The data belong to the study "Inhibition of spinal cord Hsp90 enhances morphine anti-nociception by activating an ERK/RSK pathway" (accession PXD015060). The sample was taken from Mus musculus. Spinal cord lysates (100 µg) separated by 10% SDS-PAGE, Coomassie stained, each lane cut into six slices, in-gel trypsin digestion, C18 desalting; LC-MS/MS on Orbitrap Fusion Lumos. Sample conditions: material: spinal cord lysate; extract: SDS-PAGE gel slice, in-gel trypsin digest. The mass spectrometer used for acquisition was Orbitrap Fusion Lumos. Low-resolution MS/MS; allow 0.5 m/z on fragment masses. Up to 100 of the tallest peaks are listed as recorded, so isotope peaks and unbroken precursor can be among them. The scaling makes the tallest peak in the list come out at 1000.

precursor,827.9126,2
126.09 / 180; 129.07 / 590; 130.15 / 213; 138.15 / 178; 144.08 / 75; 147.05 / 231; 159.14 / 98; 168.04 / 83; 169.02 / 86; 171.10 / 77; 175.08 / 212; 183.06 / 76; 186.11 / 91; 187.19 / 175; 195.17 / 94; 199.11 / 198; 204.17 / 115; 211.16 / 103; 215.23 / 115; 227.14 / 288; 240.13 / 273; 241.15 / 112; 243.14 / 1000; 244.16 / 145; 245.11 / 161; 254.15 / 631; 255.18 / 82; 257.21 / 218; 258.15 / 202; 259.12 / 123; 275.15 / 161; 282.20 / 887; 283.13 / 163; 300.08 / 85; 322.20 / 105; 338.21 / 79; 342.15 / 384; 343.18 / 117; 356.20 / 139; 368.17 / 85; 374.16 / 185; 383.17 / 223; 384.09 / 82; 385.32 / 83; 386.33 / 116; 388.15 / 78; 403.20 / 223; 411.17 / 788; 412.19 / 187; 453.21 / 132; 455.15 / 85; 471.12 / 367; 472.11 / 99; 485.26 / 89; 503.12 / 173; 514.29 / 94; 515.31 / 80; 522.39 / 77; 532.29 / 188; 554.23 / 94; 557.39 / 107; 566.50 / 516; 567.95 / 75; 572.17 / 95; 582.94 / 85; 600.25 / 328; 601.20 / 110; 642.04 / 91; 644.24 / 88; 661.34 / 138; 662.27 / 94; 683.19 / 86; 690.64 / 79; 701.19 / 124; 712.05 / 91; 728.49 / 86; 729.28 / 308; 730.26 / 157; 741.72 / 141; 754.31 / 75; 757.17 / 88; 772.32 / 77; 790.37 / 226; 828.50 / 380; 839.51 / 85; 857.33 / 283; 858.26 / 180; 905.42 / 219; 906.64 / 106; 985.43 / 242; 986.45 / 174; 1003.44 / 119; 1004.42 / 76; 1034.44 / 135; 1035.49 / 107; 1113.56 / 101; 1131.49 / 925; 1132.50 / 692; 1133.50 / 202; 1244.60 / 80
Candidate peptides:
1. [-18.0106]-EGLELPEDEEEKKK [high, 99%]
Mods: dehydration on the N-terminus | Formula: C71H115N17O28 | Calculated monoisotopic mass: 1653.8097 Da | Precursor mass error: +0.5 ppm | Matched intensity: 39% | Bond coverage: 12 of 13 | Neutral mass: 1653.811 Da | Order not fixed by the main ion series: E1-G2
Explained peaks: y1-H2O at 129.07, y1 at 147.05, b2 at 169.02, a3 at 254.15, y2 at 275.15, b3 at 282.20, a4 at 383.17, y3 at 403.20, b4 at 411.17, b4 13C at 412.19, y7²⁺ at 453.21, y4-H2O at 514.29, y4 at 532.29, y9²⁺ at 566.50, y5 at 661.34, y6 at 790.37, y7 at 905.42, y8 at 1034.44, y8 13C at 1035.49, y9 at 1131.49, y9 13C at 1132.50, y10 at 1244.60